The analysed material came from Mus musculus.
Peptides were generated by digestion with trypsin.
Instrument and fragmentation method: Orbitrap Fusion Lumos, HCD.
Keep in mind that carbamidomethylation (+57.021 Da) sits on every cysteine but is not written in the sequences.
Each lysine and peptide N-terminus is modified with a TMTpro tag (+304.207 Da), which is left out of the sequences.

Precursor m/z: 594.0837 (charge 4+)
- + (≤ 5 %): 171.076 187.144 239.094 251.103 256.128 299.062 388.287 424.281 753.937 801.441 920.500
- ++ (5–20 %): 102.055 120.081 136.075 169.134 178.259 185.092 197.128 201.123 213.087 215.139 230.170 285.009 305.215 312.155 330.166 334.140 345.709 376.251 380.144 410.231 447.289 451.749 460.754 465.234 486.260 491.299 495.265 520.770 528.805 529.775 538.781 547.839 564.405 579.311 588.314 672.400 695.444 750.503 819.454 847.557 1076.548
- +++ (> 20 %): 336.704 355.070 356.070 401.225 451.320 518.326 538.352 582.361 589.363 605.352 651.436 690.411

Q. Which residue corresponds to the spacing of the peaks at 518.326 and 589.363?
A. Here the gap is 71.037, a match for alanine (A) with its residue mass of 71.037.

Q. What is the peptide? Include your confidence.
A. AAAATETSSVFADPVISK, secure

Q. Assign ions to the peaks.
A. 102.055 imm E; 120.081 imm F; 169.134 int PV-CO; 185.092 int DP-CO; 197.128 int PV; 201.123 int IS; 213.087 int DP; 305.215 whole tag; 312.155 int DPV; 334.140 int FAD; 376.251 b1; 424.281 y5++; 447.289 b2; 451.320 y1; 518.326 b3; 538.352 y2; 589.363 b4; 651.436 y3; 672.400 b5-H2O; 690.411 b5; 750.503 y4; 801.441 b6-H2O; 819.454 b6; 847.557 y5; 920.500 b7; 1076.548 b9-H2O

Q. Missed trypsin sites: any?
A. None.

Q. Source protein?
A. Small ribosomal subunit protein uS7m (Mrps7, Q80X85), residues 76 to 93.

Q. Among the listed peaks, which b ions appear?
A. b1, b2, b3, b4, b5, b6 and b7.